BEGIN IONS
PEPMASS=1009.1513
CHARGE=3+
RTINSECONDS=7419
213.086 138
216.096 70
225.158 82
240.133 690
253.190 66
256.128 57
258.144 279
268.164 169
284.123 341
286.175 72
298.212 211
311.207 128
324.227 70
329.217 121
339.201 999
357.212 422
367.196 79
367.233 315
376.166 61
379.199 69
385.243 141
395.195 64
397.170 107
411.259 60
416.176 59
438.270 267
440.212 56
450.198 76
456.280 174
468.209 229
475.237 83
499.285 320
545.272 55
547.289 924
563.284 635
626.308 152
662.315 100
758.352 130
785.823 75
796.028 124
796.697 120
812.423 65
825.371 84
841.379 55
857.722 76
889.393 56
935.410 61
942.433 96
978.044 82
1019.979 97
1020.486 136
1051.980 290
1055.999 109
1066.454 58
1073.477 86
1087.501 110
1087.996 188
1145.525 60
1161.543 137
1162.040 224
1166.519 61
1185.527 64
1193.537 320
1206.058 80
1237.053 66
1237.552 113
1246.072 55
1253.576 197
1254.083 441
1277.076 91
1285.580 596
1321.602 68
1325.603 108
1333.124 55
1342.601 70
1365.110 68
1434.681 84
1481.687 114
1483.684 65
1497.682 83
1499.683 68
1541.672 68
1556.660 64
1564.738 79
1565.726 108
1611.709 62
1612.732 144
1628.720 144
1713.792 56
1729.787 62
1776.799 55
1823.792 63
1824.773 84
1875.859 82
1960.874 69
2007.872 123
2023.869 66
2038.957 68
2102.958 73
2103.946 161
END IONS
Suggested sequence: VVVSAPSPDAPMFVM(ox)GVNEEKYDPATMK
ID confidence: 0.65
Other possibilities: VVVSAPSPDAPM(ox)FVMGVNEEKYDPATMK (prob. 0.30)
The peaks do not settle the modification site.
Organism: Sparus aurata; Measured neutral mass: 3024.432 Da
What each peak is for the first candidate: 379.20 is y3, 547.29 is y5, 662.32 is y6, 825.37 is y7, 1325.60 is y11, 1481.69 is y13, 1628.72 is y14, 2102.96 is y18, 1051.98 is y18++, 1087.50 is y19++, 1193.54 is y21++, 1237.05 is y22++, 1285.58 is y23++, 298.21 is b3, 385.24 is b4, 456.28 is b5, 1611.71 is y14-NH3, 2038.96 is y18-CH4SO, 1019.98 is y18-CH4SO++, 1161.54 is y21-CH4SO++, 1253.58 is y23-CH4SO++, 1277.08 is y23-NH3++, 367.23 is b4-H2O, 438.27 is b5-H2O, 240.13 is int VSA-H2O, 256.13 is int SAP, 258.14 is int VSA, 268.16 is int VVS-H2O, 284.12 is int PDA, 286.18 is int VVS, 357.21 is int VVSA, 376.17 is int PMF, 397.17 is int PSPD, 468.21 is int PSPDA, 475.24 is int PMFV, 1020.49 is y18-CH4SO++ isotope, 1088.00 is y19++ isotope, 1162.04 is y21-CH4SO++ isotope, 1237.55 is y22++ isotope, 1254.08 is y23-CH4SO++ isotope, 2103.95 is y18 isotope

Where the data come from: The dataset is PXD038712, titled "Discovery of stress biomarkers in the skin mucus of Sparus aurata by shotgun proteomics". The sample derives from Sparus aurata. Digest: trypsin. The instrument used was Q Exactive.